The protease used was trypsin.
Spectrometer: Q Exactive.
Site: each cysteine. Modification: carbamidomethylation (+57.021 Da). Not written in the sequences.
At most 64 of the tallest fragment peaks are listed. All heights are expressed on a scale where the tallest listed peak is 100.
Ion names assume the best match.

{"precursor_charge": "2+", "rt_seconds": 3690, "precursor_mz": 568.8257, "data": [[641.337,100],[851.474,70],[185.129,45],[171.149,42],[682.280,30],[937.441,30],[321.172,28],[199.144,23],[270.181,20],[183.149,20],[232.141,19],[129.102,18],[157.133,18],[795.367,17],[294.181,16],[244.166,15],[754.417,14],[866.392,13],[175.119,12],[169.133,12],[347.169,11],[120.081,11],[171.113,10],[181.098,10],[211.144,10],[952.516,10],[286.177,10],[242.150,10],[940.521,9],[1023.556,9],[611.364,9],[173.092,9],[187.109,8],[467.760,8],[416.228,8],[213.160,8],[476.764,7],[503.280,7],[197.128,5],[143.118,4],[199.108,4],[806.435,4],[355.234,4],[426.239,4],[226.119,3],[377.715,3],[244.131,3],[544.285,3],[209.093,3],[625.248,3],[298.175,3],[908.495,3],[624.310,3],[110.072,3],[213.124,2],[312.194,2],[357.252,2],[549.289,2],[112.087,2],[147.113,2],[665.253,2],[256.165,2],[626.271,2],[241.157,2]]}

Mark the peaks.
641.337 y6 | 851.474 y8 | 185.129 b2 | 321.172 y6²⁺ | 183.149 internal PL-CO | 157.133 a2 | 294.181 internal TPL-H2O | 754.417 y7 | 175.119 y1 | 171.113 internal TP-CO | 181.098 internal TP-H2O | 211.144 internal PL | 952.516 y9 | 286.177 b3 | 1023.556 y10 | 173.092 internal AT | 467.760 y9-H2O²⁺ | 416.228 y4 | 476.764 y9²⁺ | 503.280 y10-H2O²⁺ | 199.108 internal TP | 426.239 y8²⁺ | 226.119 internal PQ | 377.715 y7²⁺ | 544.285 y5 | 624.310 y6-NH3 | 312.194 internal TPL | 112.087 Imm-R-NH3

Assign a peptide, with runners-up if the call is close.
IATPLPQGPSR
Probability correct: 99%